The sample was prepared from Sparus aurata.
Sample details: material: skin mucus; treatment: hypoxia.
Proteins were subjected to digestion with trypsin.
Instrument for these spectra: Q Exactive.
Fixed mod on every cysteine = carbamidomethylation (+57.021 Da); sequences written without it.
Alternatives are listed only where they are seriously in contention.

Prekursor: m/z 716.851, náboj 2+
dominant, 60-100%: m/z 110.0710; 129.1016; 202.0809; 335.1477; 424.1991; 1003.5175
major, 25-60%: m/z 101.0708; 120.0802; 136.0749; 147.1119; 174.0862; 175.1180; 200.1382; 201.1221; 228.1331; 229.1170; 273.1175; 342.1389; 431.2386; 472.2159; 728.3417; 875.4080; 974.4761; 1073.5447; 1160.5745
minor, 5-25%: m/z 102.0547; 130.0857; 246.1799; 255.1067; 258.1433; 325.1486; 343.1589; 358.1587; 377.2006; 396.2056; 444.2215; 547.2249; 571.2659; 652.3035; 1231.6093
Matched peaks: 147.1119 y(1), 377.2006 y(3), 728.3417 y(6), 875.4080 y(7), 974.4761 y(8), 1073.5447 y(9), 1160.5745 y(10), 1231.6093 y(11), 202.0809 b(2), 273.1175 b(3), 129.1016 y(1)-H2O, 130.0857 y(1)-NH3, 258.1433 y(2)-H2O, 255.1067 b(3)-H2O, 342.1389 b(4)-H2O, 174.0862 a(2), 102.0547 immonium E, 120.0802 immonium F, 136.0749 immonium Y
Best hit: NSASVVFSTYTEK
Confidence in the match: 99%
Theoretical neutral mass: 1431.6882 Da
Intensity explained: 48%
Bonds covered: 8 of 12
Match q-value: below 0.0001
Species: Sparus aurata
Neutral mass: 1431.687 Da